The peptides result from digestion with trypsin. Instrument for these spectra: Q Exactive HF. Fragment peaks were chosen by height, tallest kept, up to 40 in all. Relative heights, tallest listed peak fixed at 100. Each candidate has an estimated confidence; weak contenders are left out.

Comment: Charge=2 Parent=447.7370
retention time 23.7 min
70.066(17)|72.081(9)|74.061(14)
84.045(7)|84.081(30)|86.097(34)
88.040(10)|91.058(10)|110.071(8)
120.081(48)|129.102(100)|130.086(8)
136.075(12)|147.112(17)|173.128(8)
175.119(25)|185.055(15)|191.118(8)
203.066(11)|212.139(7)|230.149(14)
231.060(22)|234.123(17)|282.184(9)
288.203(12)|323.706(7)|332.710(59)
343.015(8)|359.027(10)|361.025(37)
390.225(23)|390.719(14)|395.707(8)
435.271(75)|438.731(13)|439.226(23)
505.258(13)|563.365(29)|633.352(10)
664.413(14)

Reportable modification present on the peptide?
No, there is none to report.

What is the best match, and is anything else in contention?
DDTKFIR
Match probability: 99%

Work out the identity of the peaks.
imm T = 74.061, imm K-NH3 = 84.081, imm L/I = 86.097, a1 = 88.040, imm F = 120.081, y1 = 175.119, a2 = 203.066, internal-TK-H2O = 212.139, internal-TK = 230.149, b2 = 231.060, y4++ = 282.184, y2 = 288.203, y5-H2O++ = 323.706, y5++ = 332.710, y6++ = 390.225, y3 = 435.271, prec-H2O++ = 438.731, prec-NH3++ = 439.226, y4 = 563.365, y5 = 664.413

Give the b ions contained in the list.
b2.

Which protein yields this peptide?
Uncharacterized protein (A0A7M7TCF4), residues 160 to 166.

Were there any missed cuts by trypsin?
Yes, 1: after K4.